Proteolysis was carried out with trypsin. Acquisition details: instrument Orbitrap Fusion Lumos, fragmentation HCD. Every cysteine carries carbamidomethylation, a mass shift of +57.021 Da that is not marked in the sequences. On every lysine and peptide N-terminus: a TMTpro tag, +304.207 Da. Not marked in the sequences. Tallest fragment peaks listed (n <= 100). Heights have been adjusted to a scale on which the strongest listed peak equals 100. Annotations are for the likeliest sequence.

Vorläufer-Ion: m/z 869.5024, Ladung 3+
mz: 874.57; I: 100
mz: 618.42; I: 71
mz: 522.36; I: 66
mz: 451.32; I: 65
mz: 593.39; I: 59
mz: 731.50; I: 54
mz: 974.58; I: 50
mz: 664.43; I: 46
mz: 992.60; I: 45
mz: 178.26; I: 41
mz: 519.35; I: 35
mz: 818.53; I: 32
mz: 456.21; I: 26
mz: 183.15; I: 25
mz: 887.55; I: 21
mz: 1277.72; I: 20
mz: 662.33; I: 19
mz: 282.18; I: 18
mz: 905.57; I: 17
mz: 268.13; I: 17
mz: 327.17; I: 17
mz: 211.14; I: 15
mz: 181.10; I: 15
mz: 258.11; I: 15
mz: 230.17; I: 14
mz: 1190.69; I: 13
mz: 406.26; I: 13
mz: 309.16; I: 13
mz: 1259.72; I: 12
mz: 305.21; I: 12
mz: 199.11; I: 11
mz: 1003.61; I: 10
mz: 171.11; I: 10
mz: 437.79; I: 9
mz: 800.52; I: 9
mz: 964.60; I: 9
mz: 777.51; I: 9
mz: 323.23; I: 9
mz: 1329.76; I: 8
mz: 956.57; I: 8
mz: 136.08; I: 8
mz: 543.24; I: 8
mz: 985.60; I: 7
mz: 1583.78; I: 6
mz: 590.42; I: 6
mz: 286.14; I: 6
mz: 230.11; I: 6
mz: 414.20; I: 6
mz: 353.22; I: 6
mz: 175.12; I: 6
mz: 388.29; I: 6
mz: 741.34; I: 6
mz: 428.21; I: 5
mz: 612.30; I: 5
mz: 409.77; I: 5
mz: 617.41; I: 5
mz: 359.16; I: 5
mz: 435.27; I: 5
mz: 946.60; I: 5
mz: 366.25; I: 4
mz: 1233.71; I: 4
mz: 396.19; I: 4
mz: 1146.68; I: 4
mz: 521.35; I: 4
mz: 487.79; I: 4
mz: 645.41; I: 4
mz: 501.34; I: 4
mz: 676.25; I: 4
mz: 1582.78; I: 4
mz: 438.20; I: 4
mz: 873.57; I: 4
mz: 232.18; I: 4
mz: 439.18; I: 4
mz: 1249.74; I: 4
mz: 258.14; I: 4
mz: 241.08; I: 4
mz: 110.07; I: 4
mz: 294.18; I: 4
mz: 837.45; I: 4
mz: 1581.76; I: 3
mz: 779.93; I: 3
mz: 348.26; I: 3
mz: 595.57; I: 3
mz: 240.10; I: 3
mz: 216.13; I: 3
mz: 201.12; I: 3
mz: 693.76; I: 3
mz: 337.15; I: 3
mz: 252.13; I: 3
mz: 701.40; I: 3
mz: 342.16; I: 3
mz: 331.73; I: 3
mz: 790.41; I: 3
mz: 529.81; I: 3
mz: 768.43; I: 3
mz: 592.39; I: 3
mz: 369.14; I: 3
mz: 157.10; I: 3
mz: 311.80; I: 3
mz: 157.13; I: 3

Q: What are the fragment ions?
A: y1 at 451.32, y2 at 522.36, y3 at 593.39, y4 at 664.43, y5 at 777.51, y6 at 874.57, y6++ at 437.79, y7 at 1003.61, y10 at 1329.76, b1 at 406.26, b2 at 519.35, b3 at 618.42, b4 at 731.50, b5 at 818.53, b6 at 905.57, b7 at 992.60, b9 at 1190.69, b10 at 1277.72, y7-H2O at 985.60, b2-H2O at 501.34, b5-H2O at 800.52, b6-H2O at 887.55, b7-H2O at 974.58, b10-H2O at 1259.72, a3 at 590.42, a7 at 964.60, a10 at 1249.74, internal PT-CO at 171.11, internal PT-H2O at 181.10, internal PL-CO at 183.15, internal PT at 199.11, internal LS at 201.12, internal PL at 211.14, internal TQ at 230.11, internal QE-H2O at 240.10, internal QE at 258.11, internal SPT-H2O at 268.13, internal PLA at 282.18, internal SPT at 286.14, internal PTQ-H2O at 309.16, internal PTQ at 327.17, internal PLAA at 353.22, internal TQE at 359.16, internal SPTQ at 414.20, internal PTQE at 456.21, internal PTSPTQ at 612.30, cleaved tag at 305.21

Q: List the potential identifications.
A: TLVLSSSPTSPTQEPLAAAK
Confidence: very strong, 99%

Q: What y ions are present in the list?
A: y1, y2, y3, y4, y5, y6, y7 and y10.

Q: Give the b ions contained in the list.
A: b1, b2, b3, b4, b5, b6, b7, b9 and b10.